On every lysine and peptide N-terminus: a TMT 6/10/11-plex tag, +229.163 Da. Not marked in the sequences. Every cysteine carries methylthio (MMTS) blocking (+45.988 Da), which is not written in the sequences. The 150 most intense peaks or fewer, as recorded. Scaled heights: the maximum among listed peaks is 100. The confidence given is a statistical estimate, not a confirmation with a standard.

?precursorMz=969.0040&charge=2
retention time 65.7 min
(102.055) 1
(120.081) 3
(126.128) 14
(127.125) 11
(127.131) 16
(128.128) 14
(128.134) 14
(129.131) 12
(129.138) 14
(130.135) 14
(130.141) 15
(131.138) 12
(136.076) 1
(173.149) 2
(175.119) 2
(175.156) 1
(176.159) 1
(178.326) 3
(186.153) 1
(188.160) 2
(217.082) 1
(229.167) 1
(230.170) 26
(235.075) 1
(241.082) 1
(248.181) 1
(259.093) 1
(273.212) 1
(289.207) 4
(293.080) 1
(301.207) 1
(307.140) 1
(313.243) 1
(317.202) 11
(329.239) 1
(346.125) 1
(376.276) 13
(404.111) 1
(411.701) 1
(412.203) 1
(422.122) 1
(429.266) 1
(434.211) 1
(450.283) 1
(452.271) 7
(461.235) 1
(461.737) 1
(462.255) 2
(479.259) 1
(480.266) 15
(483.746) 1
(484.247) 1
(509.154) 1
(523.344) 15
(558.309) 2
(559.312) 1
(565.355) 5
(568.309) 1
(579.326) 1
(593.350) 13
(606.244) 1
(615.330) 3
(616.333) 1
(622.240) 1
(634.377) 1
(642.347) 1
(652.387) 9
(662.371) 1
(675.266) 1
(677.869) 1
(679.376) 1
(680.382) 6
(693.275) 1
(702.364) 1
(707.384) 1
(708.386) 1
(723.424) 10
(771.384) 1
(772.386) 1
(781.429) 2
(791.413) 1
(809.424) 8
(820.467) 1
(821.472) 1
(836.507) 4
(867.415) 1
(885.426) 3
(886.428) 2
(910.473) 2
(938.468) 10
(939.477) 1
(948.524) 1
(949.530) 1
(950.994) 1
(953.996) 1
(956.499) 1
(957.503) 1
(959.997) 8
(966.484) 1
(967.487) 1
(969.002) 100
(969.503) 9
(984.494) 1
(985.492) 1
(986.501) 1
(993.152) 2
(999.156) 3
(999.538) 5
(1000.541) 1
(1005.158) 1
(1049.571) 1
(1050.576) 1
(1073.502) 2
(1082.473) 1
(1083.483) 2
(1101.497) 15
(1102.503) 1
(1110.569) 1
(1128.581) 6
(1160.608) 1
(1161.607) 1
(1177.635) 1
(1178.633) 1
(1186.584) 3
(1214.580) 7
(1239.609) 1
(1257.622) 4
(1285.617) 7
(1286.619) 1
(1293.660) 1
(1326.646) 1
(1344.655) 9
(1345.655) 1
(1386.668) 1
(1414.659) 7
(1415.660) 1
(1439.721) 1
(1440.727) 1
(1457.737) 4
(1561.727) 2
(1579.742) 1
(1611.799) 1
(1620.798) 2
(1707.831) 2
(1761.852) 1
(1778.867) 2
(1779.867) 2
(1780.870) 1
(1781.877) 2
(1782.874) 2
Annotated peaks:
y1 +K 376.28
y2 +F 523.34
y3 +E 652.39
y4 +A 723.42
y5 +I 836.51
y6 +M[Dioxidation] 999.54
y7 +E 1128.58
y8 +E 1257.62
y9 +S 1344.66
y10 +L 1457.74
y11 +Y 1620.80
b1 +S 317.20
b2 +Y 480.27
b3 +L 593.35
b4 +S 680.38
b5 +E 809.42
b6 +E 938.47
b7 +M[Dioxidation] 1101.50
b8 +I 1214.58
b9 +A 1285.62
b10 +E 1414.66
b11 +F 1561.73
y3-18 634.38
y7-18 1110.57
y8-18 1239.61
y9-18 1326.65
y10-18 1439.72
b2-18 462.26
b4-18 662.37
b5-18 791.41
b7-18 1083.48
a1 289.21
a2 452.27
a3 565.36
a5 781.43
a6 910.47
a7 1073.50
a8 1186.58
a10 1386.67
p-18^2 960.00
p^2 969.00
int. SE 217.08
int. EE-18 241.08
int. EE 259.09
int. EM[Dioxidation] 293.08
int. SEE 346.13
int. EEM[Dioxidation]-18 404.11
int. EEM[Dioxidation] 422.12
int. SEEM[Dioxidation] 509.15
imm E 102.06
imm F 120.08
imm Y 136.08
intact tag 230.17
reporter ion 126.13
reporter ion 127.13
reporter ion 127.13
reporter ion 128.13
reporter ion 128.13
reporter ion 129.13
reporter ion 129.14
reporter ion 130.14
reporter ion 130.14
reporter ion 131.14
b6 iso1 939.48
p^2 iso1 969.50
y6 iso1 1000.54
b7 iso1 1102.50
b9 iso1 1286.62
y9 iso1 1345.66
b10 iso1 1415.66
y10-18 iso1 1440.73
Assignment: SYLSEEM[Dioxidation]IAEFK (90%)
Mass error: +1.5 ppm | Matched intensity: 85% | Backbone bonds with an ion: 11 of 11 | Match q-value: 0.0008 | Taxon: Mus musculus | Order not fixed by the main ion series: none

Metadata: This one is from Mus musculus. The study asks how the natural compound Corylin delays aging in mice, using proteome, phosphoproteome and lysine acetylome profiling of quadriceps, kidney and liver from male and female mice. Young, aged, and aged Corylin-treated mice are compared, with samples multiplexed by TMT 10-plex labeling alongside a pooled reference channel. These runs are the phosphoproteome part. Conditions of this sample: strain: C57BL/6J; material: quadriceps muscle; extract: TiO2 phosphopeptide enrichment (acetyl-lysine flow-through); sex: male; mixed groups: young, aged, aged + Corylin, pooled reference. Peptides were generated by digestion with trypsin. Acquisition was done on Orbitrap Fusion Lumos.